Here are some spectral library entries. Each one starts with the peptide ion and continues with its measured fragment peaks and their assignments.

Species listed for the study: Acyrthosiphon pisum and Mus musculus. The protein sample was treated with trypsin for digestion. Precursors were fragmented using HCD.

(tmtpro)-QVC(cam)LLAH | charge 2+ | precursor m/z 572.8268
110.0713 68 H immonium
112.0870 2
116.0166 2
120.0808 7
136.0757 10
147.1129 3
156.0768 100 y1
159.0916 1
166.0612 2
175.1190 5
178.0534 5
181.1085 2
192.0769 2
199.1808 1 internal LL-CO
209.1035 9 y2-H2O
210.0255 6
226.1553 1
227.1035 1
227.1140 29 y2
227.1390 2
227.1757 1 internal LL
230.1704 5
244.1655 4
246.1272 2 internal C(cam)L-CO
251.1506 1
266.6745 3
274.1223 2 internal C(cam)L
275.1879 4
301.1853 9
305.2147 6 tag ion
323.2254 1
340.1985 4 y3
346.6900 5
347.2295 2
348.2569 1
357.7276 2
373.1904 2 internal VC(cam)L
376.2518 3
387.2062 2 internal C(cam)LL
388.2884 3
405.2786 4 a1
433.2733 33 b1
451.3203 5
453.2827 1 y4
504.3470 4 a2
532.3419 31 b2
549.3687 1
562.3171 2
601.3634 17
613.3136 2 y5
648.3283 1
664.3776 9 a3
675.3463 1 b3-NH3
692.3724 62 b3
712.3807 1 y6
714.4470 7
777.4615 16 a4
805.4563 57 b4
890.5463 6 a5
918.5408 29 b5
961.5837 1 a6
986.5219 2
989.5839 9 b6
990.5104 1
Probability: 99%